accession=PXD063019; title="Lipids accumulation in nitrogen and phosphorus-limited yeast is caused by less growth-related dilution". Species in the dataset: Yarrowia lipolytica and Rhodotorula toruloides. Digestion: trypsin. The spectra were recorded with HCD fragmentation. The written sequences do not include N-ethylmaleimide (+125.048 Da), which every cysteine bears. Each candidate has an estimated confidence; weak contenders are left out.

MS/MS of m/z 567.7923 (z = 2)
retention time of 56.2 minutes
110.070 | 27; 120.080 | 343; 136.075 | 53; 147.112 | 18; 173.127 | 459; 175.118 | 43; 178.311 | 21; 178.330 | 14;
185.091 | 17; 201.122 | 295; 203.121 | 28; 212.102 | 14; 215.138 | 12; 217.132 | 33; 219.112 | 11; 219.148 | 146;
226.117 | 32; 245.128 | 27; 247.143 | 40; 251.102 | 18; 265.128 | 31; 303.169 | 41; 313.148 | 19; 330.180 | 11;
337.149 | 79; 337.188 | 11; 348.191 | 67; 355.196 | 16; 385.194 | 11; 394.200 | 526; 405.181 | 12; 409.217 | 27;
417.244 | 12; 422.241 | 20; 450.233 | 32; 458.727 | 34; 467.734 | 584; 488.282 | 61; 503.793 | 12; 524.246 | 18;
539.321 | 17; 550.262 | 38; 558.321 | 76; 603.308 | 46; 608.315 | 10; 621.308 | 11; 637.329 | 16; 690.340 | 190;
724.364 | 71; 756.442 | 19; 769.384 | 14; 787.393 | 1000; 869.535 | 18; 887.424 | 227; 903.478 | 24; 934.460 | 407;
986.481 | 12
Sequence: SIFPSDAIER 0.99
Mods: none | Elemental formula: C50H79N13O17 | Calculated mass: 1133.5717 Da | Explained intensity: 76% | Bonds covered: 7 of 9
Marked peaks: 120.080 [F immonium], 173.127 [a2+], 175.118 [y1+], 185.091 [PS internal], 201.122 [b2+], 217.132 [FP-CO internal], 245.128 [FP internal], 330.180 [b3-H2O+], 348.191 [b3+], 385.194 [y7-H2O++], 394.200 [y7++], 417.244 [y3+], 458.727 [y8-H2O++], 467.734 [y8++], 488.282 [y4+], 603.308 [y5+], 690.340 [y6+], 769.384 [y7-H2O+], 787.393 [y7+], 934.460 [y8+]